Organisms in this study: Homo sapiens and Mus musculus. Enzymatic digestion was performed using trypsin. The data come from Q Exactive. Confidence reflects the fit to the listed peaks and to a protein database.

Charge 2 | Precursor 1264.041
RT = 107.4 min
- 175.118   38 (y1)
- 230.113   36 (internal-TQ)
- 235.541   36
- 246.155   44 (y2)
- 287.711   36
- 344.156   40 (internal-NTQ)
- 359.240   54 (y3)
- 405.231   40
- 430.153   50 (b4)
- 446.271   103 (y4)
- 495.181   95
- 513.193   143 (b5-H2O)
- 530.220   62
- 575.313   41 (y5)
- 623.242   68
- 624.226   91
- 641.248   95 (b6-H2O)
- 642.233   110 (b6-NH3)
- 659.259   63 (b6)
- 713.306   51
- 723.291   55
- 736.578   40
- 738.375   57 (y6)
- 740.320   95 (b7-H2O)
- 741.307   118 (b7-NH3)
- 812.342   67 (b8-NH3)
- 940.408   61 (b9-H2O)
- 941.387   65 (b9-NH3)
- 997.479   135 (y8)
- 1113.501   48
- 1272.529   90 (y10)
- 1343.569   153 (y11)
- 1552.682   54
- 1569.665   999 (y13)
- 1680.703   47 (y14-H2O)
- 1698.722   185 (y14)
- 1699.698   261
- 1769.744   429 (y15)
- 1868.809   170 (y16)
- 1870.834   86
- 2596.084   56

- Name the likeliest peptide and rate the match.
  * EGENTQVAEPEAC(+57.02)DQMYESLAR | 0.99

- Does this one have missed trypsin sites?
  There are none.